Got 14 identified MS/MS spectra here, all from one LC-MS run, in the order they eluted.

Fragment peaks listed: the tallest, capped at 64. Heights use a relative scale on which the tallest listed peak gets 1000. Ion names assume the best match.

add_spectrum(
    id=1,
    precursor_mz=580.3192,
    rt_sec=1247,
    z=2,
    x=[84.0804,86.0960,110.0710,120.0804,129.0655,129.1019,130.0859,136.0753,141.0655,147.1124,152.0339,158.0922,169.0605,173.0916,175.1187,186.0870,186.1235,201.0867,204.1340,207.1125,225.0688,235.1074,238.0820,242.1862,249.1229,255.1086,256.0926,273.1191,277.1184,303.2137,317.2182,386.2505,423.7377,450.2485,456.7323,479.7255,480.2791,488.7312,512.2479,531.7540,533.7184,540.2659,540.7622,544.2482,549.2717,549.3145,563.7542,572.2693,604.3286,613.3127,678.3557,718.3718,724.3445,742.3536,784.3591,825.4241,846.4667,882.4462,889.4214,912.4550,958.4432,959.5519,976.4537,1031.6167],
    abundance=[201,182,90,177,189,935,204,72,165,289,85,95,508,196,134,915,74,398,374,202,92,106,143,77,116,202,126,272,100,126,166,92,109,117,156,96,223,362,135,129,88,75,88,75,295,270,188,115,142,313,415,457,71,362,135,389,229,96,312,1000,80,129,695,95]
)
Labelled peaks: 147.11 -> y1, 204.13 -> y2, 317.22 -> y3, 604.33 -> y6, 718.37 -> y7, 846.47 -> y8, 423.74 -> y8²⁺, 959.55 -> y9, 480.28 -> y9²⁺, 201.09 -> b2, 129.10 -> y1-H2O, 130.09 -> y1-NH3, 186.12 -> y2-H2O, 173.09 -> a2, 84.08 -> Imm-K-NH3, 86.10 -> Imm-L/I
Best candidate: AEIKNGTELGK
How sure: secure, 99%
Alternative assignments: none in contention
Likely also present: GQSFEYM[Oxidation]RK (2+), giving 186.09 -> b2, 273.12 -> b3, 303.21 -> y2, 450.25 -> y3, 613.31 -> y4, 742.35 -> y5, 889.42 -> y6, 976.45 -> y7

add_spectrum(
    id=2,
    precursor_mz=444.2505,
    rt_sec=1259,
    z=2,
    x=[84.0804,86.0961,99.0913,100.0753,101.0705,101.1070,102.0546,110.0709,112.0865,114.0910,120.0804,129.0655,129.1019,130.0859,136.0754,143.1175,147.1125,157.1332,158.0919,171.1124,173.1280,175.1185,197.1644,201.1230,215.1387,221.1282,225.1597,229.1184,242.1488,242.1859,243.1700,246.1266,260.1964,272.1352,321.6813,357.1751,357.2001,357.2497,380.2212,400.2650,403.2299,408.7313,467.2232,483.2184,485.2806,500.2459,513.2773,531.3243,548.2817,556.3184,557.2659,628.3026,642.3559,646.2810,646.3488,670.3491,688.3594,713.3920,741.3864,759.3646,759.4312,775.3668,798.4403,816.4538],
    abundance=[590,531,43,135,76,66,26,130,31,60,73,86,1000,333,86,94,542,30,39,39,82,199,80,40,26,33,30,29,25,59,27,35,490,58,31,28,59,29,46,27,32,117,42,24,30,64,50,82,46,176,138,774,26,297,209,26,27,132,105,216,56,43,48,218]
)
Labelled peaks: 147.11 -> y1, 260.20 -> y2, 531.32 -> y4, 646.35 -> y5, 759.43 -> y6, 380.22 -> y6²⁺, 816.45 -> y7, 408.73 -> y7²⁺, 129.07 -> b2, 242.15 -> b3, 357.18 -> b4, 513.28 -> b5, 628.30 -> b6, 741.39 -> b7, 129.10 -> y1-H2O, 130.09 -> y1-NH3, 242.19 -> y2-H2O, 243.17 -> y2-NH3, 798.44 -> y7-H2O, 101.07 -> a2, 485.28 -> a5, 713.39 -> a7, 143.12 -> int. GI-CO, 171.11 -> int. GI, 201.12 -> int. ID-CO, 229.12 -> int. ID, 272.14 -> int. DR, 500.25 -> int. IDRD, 84.08 -> Imm-K-NH3, 86.10 -> Imm-L/I, 101.11 -> Imm-K, 112.09 -> Imm-R-NH3
Best candidate: AGIDRDLK
How sure: secure, 99%
Alternative assignments: none in contention

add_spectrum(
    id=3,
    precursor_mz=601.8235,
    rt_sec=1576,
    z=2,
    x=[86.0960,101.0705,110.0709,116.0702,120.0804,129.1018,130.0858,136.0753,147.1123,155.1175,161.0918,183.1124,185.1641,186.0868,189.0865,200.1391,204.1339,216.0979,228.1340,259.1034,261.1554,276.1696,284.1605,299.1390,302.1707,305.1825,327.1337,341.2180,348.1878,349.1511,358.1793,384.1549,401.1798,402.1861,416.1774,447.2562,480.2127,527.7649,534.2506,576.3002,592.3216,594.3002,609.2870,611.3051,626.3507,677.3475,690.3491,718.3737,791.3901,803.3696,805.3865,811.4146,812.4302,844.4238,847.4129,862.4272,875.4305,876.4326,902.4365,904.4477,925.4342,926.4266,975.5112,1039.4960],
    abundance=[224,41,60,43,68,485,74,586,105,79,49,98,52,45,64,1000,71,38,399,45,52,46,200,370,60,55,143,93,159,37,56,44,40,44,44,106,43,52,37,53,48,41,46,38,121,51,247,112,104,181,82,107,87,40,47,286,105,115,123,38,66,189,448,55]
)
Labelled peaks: 147.11 -> y1, 261.16 -> y2, 348.19 -> y3, 447.26 -> y4, 576.30 -> y5, 677.35 -> y6, 791.39 -> y7, 862.43 -> y8, 975.51 -> y9, 228.13 -> b2, 341.22 -> b3, 129.10 -> y1-H2O, 130.09 -> y1-NH3, 844.42 -> y8-H2O, 1039.50 -> b10-NH3, 200.14 -> a2, 416.18 -> int. ANTE, 86.10 -> Imm-L/I
Best candidate: NIIANTEVSNK
How sure: secure, 99%
Alternative assignments: none in contention

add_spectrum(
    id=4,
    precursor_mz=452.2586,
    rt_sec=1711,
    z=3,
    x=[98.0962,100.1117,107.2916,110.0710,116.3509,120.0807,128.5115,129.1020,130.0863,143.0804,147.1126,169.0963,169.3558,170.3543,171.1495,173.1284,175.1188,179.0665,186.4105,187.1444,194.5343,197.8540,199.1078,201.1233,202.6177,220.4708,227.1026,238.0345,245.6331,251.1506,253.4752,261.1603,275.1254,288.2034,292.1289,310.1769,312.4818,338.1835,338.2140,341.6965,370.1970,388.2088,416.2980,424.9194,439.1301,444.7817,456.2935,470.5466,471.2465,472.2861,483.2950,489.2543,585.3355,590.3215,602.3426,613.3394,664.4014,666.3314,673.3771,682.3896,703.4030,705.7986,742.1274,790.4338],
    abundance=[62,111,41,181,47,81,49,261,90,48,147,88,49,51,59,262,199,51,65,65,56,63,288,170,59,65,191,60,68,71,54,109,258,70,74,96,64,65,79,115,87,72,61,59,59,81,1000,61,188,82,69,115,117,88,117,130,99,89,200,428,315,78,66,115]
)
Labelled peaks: 175.12 -> y1, 288.20 -> y2, 456.29 -> y4, 585.34 -> y5, 682.39 -> y6, 341.70 -> y6²⁺, 275.13 -> b2, 388.21 -> b3, 489.25 -> b4, 602.34 -> b5, 673.38 -> b6, 370.20 -> b3-H2O, 471.25 -> b4-H2O, 169.10 -> int. AP, 199.11 -> int. PE-CO, 227.10 -> int. PE, 251.15 -> int. HL, 110.07 -> Imm-H
Best candidate: HHLTLAPEPAIR
How sure: secure, 99%
Alternative assignments: none in contention

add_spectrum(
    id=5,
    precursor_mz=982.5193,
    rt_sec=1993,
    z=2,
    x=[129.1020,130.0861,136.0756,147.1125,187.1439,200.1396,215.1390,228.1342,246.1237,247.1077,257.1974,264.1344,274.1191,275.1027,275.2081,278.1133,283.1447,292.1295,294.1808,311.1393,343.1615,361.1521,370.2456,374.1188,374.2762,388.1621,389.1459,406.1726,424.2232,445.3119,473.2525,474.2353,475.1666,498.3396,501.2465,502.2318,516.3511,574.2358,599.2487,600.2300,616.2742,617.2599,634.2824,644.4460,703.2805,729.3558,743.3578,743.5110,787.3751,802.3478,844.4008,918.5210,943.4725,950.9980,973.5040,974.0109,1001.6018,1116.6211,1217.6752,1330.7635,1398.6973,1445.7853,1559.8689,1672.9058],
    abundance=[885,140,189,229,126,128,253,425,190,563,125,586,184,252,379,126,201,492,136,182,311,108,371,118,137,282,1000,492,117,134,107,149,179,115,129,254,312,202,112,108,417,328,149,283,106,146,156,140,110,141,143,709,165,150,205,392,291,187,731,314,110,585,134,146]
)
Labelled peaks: 147.11 -> y1, 275.21 -> y2, 374.28 -> y3, 445.31 -> y4, 516.35 -> y5, 644.45 -> y6, 743.51 -> y7, 1001.60 -> y9, 1116.62 -> y10, 1217.68 -> y11, 1330.76 -> y12, 1445.79 -> y13, 1672.91 -> y15, 292.13 -> b2, 406.17 -> b3, 634.28 -> b5, 129.10 -> y1-H2O, 130.09 -> y1-NH3, 257.20 -> y2-H2O, 274.12 -> b2-H2O, 275.10 -> b2-NH3, 388.16 -> b3-H2O, 389.15 -> b3-NH3, 501.25 -> b4-H2O, 502.23 -> b4-NH3, 616.27 -> b5-H2O, 617.26 -> b5-NH3, 729.36 -> b6-H2O, 787.38 -> b14-NH3²⁺, 264.13 -> a2, 974.01 -> p-NH3²⁺, 187.14 -> int. IT-CO, 200.14 -> int. KA, 215.14 -> int. IT, 228.13 -> int. NL, 278.11 -> int. YN, 343.16 -> int. NLD, 370.25 -> int. VKAA, 374.12 -> int. DEE, 475.17 -> int. TDEE, 136.08 -> Imm-Y
Best candidate: QYNLDITDEEVKAAVKK
How sure: secure, 99%
Alternative assignments: none in contention

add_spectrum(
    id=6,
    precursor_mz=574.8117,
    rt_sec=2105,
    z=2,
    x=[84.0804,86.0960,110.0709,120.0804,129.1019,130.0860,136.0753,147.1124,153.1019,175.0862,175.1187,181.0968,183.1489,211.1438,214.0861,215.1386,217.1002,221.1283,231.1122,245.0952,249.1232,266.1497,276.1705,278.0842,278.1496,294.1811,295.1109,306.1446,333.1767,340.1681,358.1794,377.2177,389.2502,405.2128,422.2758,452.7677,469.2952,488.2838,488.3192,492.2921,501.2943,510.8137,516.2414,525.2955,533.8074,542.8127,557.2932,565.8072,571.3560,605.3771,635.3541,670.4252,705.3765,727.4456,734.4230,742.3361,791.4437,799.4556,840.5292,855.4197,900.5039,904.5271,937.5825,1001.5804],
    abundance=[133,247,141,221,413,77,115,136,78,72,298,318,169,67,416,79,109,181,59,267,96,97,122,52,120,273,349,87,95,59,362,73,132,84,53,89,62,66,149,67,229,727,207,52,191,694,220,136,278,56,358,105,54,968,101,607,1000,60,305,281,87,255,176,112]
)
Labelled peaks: 175.12 -> y1, 389.25 -> y3, 488.32 -> y4, 635.35 -> y5, 734.42 -> y6, 791.44 -> y7, 904.53 -> y8, 452.77 -> y8²⁺, 1001.58 -> y9, 501.29 -> y9²⁺, 245.10 -> b2, 358.18 -> b3, 571.36 -> y5-CH4SO, 670.43 -> y6-CH4SO, 727.45 -> y7-CH4SO, 840.53 -> y8-CH4SO, 937.58 -> y9-CH4SO, 469.30 -> y9-CH4SO²⁺, 492.29 -> y9-H2O²⁺, 181.10 -> b2-CH4SO, 294.18 -> b3-CH4SO, 340.17 -> b3-H2O, 217.10 -> a2, 542.81 -> p-CH4SO²⁺, 565.81 -> p-H2O²⁺, 86.10 -> Imm-L/I
Best candidate: M[Oxidation]PIGVM[Oxidation]VTLR
How sure: secure, 99%
Alternative assignments: none in contention

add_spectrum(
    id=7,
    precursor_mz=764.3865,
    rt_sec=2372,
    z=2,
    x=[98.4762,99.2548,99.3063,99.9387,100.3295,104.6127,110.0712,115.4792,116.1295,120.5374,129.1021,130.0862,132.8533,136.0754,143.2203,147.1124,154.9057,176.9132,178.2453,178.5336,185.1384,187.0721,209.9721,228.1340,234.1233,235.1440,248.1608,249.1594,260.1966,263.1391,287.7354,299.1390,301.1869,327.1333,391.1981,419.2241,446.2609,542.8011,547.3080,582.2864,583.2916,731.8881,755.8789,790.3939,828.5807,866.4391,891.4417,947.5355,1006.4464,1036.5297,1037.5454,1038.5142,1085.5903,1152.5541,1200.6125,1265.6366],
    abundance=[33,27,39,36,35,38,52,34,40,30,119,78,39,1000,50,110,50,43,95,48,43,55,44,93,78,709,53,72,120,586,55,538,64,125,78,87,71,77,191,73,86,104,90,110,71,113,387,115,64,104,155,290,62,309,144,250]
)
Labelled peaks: 147.11 -> y1, 260.20 -> y2, 446.26 -> y4, 547.31 -> y5, 790.39 -> y7, 891.44 -> y8, 1038.51 -> y9, 1152.55 -> y10, 1265.64 -> y11, 263.14 -> b2, 129.10 -> y1-H2O, 130.09 -> y1-NH3, 235.14 -> a2, 755.88 -> p-NH3²⁺, 187.07 -> int. GE, 228.13 -> int. LN, 391.20 -> int. YLN, 136.08 -> Imm-Y
Best candidate: VYLNFTNETGEIK
How sure: secure, 99%
Alternative assignments: none in contention

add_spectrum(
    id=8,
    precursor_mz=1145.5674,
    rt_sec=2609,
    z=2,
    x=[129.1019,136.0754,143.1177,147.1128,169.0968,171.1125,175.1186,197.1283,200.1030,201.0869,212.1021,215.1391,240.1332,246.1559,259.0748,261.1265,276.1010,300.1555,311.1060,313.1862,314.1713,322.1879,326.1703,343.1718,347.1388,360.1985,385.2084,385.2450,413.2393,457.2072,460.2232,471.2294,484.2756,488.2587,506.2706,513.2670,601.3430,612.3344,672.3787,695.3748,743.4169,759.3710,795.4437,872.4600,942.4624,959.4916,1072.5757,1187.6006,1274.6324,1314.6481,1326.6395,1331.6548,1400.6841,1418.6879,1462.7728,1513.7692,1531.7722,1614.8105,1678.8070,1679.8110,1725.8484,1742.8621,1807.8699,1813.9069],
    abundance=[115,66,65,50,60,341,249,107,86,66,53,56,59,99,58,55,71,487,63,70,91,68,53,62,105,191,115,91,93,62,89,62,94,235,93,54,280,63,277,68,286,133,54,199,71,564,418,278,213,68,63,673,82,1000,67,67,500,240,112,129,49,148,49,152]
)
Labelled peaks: 175.12 -> y1, 246.16 -> y2, 360.20 -> y3, 488.26 -> y4, 601.34 -> y5, 672.38 -> y6, 743.42 -> y7, 1072.58 -> y10, 1187.60 -> y11, 1274.63 -> y12, 1531.77 -> y15, 1678.81 -> y16, 171.11 -> b2, 300.16 -> b3, 413.24 -> b4, 484.28 -> b5, 612.33 -> b6, 759.37 -> b7, 872.46 -> b8, 959.49 -> b9, 1331.65 -> b13, 1418.69 -> b14, 343.17 -> y3-NH3, 471.23 -> y4-NH3, 1513.77 -> y15-H2O, 1614.81 -> y16-CH4SO, 1742.86 -> y17-CH4SO, 1813.91 -> y18-CH4SO, 695.37 -> b7-CH4SO, 942.46 -> b9-NH3, 1400.68 -> b14-H2O, 143.12 -> a2, 385.25 -> a4, 200.10 -> int. AQ, 201.09 -> int. AE, 261.13 -> int. M[Oxidation]L, 276.10 -> int. QM[Oxidation], 313.19 -> int. IAQ, 314.17 -> int. AEI, 347.14 -> int. AQM[Oxidation], 385.21 -> int. AEIA, 460.22 -> int. IAQM[Oxidation], 1679.81 -> y16+i
Best candidate: VAEIAQM[Oxidation]LSGSDISEAALQNAR
How sure: secure, 99%
Alternative assignments: none in contention

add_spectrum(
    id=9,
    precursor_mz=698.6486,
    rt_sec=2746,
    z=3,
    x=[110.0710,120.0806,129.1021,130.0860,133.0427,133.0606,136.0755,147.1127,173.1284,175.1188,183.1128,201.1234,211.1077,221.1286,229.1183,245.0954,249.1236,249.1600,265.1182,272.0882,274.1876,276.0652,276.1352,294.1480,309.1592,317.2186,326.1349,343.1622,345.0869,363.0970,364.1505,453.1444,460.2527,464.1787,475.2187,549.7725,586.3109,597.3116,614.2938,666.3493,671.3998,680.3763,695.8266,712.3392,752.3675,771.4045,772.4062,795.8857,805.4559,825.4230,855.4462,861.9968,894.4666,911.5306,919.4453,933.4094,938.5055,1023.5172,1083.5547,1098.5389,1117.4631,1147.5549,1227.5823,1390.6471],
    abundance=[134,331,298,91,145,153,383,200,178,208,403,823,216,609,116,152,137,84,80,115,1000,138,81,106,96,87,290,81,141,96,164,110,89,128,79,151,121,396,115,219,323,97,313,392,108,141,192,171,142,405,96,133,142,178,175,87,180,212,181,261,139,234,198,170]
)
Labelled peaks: 175.12 -> y1, 274.19 -> y2, 460.25 -> y4, 597.31 -> y5, 712.34 -> y6, 825.42 -> y7, 938.51 -> y8, 1098.54 -> y9, 549.77 -> y9²⁺, 1227.58 -> y10, 614.29 -> y10²⁺, 1390.65 -> y11, 695.83 -> y11²⁺, 752.37 -> y12²⁺, 795.89 -> y13²⁺, 933.41 -> y15²⁺, 229.12 -> b2, 211.11 -> b2-H2O, 326.13 -> b3-H2O, 201.12 -> a2, 276.07 -> int. DC[Carbamidomethyl], 345.09 -> int. DC[Carbamidomethyl]S-H2O, 363.10 -> int. DC[Carbamidomethyl]S, 453.14 -> int. YEC[Carbamidomethyl], 110.07 -> Imm-H, 133.04 -> Imm-C(cam), 136.08 -> Imm-Y
Best candidate: EVDC[Carbamidomethyl]SLYEC[Carbamidomethyl]IIDHADVR
How sure: secure, 99%
Alternative assignments: none in contention

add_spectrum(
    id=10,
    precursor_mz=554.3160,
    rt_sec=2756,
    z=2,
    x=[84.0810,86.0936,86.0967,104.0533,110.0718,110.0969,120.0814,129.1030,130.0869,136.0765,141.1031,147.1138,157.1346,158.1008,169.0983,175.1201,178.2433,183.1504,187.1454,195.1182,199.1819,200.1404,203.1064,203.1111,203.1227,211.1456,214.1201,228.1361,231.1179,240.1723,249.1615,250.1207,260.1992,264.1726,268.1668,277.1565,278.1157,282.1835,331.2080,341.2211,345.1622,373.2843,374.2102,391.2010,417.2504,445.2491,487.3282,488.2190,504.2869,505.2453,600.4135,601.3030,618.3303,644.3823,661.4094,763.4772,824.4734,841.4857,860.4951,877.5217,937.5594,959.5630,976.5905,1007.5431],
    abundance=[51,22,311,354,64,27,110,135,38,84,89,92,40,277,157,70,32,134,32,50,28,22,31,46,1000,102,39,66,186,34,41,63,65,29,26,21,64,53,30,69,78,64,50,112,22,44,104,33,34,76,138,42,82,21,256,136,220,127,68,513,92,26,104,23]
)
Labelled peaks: 147.11 -> y1, 260.20 -> y2, 373.28 -> y3, 487.33 -> y4, 600.41 -> y5, 763.48 -> y6, 877.52 -> y7, 976.59 -> y8, 231.12 -> b2, 345.16 -> b3, 129.10 -> y1-H2O, 130.09 -> y1-NH3, 860.50 -> y7-NH3, 959.56 -> y8-NH3, 203.12 -> a2, 200.14 -> int. LN-CO, 214.12 -> int. VN, 228.14 -> int. LN, 249.16 -> int. YL-CO, 250.12 -> int. NY-CO, 277.16 -> int. YL, 278.12 -> int. NY, 341.22 -> int. LNL, 391.20 -> int. NYL, 504.29 -> int. YLNL, 505.25 -> int. NYLN, 84.08 -> Imm-K-NH3, 86.10 -> Imm-L/I, 104.05 -> Imm-M, 136.08 -> Imm-Y
Best candidate: MVNYLNLLK
How sure: secure, 99%
Alternative assignments: none in contention

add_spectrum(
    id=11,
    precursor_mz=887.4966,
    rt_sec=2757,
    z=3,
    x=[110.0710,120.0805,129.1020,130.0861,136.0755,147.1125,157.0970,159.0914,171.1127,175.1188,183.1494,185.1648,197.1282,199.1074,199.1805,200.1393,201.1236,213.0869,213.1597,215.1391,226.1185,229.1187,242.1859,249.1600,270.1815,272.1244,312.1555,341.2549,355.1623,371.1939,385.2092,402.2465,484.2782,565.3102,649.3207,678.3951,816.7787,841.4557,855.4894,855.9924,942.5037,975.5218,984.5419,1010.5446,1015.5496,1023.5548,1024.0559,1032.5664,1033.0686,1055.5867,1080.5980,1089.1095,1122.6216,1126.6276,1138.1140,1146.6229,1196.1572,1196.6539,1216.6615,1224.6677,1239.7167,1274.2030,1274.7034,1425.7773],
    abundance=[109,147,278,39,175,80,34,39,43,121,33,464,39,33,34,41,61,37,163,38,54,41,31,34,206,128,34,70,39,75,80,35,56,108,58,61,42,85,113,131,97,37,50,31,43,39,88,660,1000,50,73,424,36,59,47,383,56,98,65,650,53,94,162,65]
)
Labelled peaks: 175.12 -> y1, 402.25 -> y4, 565.31 -> y5, 678.40 -> y6, 841.46 -> y7, 942.50 -> y8, 1055.59 -> y9, 1126.63 -> y10, 1239.72 -> y11, 1425.78 -> y13, 855.49 -> y15²⁺, 1032.57 -> y18²⁺, 1089.11 -> y19²⁺, 1146.62 -> y20²⁺, 1196.16 -> y21²⁺, 1224.67 -> y22²⁺, 816.78 -> y22³⁺, 1274.20 -> y23²⁺, 213.16 -> b2, 270.18 -> b3, 484.28 -> b5, 975.52 -> y17-NH3²⁺, 1023.55 -> y18-H2O²⁺, 1024.06 -> y18-NH3²⁺, 1080.60 -> y19-NH3²⁺, 1138.11 -> y20-NH3²⁺, 185.16 -> a2, 242.19 -> a3, 129.10 -> int. VG-CO, 157.10 -> int. VG, 171.11 -> int. GI, 197.13 -> int. LT-H2O, 201.12 -> int. DL-CO, 215.14 -> int. LT, 226.12 -> int. PQ, 229.12 -> int. DL, 272.12 -> int. GVD, 355.16 -> int. PQE, 371.19 -> int. VGVD, 385.21 -> int. GVDL, 136.08 -> Imm-Y, 855.99 -> y15²⁺+i, 1033.07 -> y18²⁺+i, 1196.65 -> y21²⁺+i, 1274.70 -> y23²⁺+i
Best candidate: IVGVDLPQEKRGEIALTYIYGIGR
How sure: secure, 99%
Alternative assignments: none in contention

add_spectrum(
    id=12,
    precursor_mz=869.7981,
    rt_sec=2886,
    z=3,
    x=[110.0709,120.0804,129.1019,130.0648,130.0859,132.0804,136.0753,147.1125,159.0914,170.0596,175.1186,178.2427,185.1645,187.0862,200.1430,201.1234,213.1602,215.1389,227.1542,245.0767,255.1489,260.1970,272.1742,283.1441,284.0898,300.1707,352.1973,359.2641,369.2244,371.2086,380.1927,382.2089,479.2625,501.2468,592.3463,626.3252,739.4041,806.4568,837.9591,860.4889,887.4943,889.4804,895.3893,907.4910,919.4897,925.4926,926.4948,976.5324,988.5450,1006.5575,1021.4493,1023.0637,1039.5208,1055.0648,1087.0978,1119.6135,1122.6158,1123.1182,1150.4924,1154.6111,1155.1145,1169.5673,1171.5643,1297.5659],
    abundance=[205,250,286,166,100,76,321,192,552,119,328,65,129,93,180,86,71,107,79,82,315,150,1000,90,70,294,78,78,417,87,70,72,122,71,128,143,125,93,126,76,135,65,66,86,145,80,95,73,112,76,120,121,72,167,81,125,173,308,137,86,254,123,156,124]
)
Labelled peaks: 147.11 -> y1, 260.20 -> y2, 359.26 -> y3, 837.96 -> y15²⁺, 919.49 -> y16²⁺, 1055.06 -> y19²⁺, 1154.61 -> y21²⁺, 300.17 -> b2, 371.21 -> b3, 129.10 -> y1-H2O, 130.09 -> y1-NH3, 887.49 -> y16-CH4SO²⁺, 1023.06 -> y19-CH4SO²⁺, 1122.62 -> y21-CH4SO²⁺, 272.17 -> a2, 136.08 -> Imm-Y, 159.09 -> Imm-W, 1123.12 -> y21-CH4SO²⁺+i
Best candidate: WLAQGTIYPDRIESLSITGM[Oxidation]VIK
How sure: probable, 90%
Alternative assignments: none in contention

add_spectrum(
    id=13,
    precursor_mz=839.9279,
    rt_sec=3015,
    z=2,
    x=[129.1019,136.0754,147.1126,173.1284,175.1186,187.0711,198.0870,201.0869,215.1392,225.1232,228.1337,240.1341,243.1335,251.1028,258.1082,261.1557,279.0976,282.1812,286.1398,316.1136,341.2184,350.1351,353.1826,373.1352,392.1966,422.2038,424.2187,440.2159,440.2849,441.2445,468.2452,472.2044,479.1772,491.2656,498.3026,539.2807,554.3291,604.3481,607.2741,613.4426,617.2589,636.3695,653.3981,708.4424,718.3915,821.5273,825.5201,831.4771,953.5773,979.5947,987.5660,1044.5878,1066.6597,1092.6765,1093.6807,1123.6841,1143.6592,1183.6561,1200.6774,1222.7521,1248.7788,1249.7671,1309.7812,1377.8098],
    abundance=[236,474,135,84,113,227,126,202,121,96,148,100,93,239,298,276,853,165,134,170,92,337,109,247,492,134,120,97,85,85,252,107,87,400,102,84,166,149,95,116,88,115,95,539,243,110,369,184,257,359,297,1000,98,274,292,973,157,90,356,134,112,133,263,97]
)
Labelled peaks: 147.11 -> y1, 261.16 -> y2, 392.20 -> y3, 491.27 -> y4, 604.35 -> y5, 718.39 -> y6, 831.48 -> y7, 987.57 -> y9, 1044.59 -> y10, 1143.66 -> y11, 1200.68 -> y12, 279.10 -> b2, 350.14 -> b3, 479.18 -> b4, 129.10 -> y1-H2O, 1183.66 -> y12-NH3, 617.26 -> b6-H2O, 251.10 -> a2, 187.07 -> int. DA, 201.09 -> int. AE, 228.13 -> int. LN, 258.11 -> int. AEG, 286.14 -> int. EGV, 316.11 -> int. DAE, 341.22 -> int. LNI, 373.14 -> int. DAEG, 440.28 -> int. VLNI, 136.08 -> Imm-Y
Best candidate: YDAEGVGGVLNIVMNK
How sure: secure, 99%
Alternative assignments: none in contention
Likely also present: ELQSVGIQPDILVLR (2+), giving 175.12 -> y1, 243.13 -> b2, 613.44 -> y5, 825.52 -> y7, 953.58 -> y8, 1066.66 -> y9, 1123.68 -> y10, 1222.75 -> y11, 1309.78 -> y12

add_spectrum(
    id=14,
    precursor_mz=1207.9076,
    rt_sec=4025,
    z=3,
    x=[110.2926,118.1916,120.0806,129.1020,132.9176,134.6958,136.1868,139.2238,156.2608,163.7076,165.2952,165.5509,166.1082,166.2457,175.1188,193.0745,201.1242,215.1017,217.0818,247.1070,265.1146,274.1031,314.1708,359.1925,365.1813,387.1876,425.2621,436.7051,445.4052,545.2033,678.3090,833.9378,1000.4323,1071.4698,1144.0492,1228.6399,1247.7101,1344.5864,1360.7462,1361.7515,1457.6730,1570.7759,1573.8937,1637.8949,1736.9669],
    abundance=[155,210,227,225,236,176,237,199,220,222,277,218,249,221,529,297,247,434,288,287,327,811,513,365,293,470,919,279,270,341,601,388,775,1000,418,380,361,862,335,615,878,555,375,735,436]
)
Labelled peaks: 175.12 -> y1, 425.26 -> y3, 1000.43 -> y8, 1071.47 -> y9, 1344.59 -> y11, 1457.67 -> y12, 217.08 -> b2, 274.10 -> b3, 387.19 -> b4, 359.19 -> a4, 120.08 -> Imm-F
Best candidate: TDGLLSESGFDITPASEIM[Oxidation]AILC[Carbamidomethyl]LASDEEDLHR
How sure: probable, 90%
Alternative assignments: none in contention

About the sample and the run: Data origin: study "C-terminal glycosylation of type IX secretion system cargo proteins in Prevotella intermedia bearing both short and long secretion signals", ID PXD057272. Sample organism: Prevotella intermedia ATCC 25611 = DSM 20706. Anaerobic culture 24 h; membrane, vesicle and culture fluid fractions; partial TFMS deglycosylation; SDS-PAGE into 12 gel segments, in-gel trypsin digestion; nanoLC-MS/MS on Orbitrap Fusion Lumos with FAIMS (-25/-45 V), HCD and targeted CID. Experimental condition: strain: ATCC 25611; medium: brain-heart infusion and tryptic soy broth with hemin, vitamin K and cysteine; time: 24 h growth. Digest: trypsin. Measured on Orbitrap Fusion Lumos.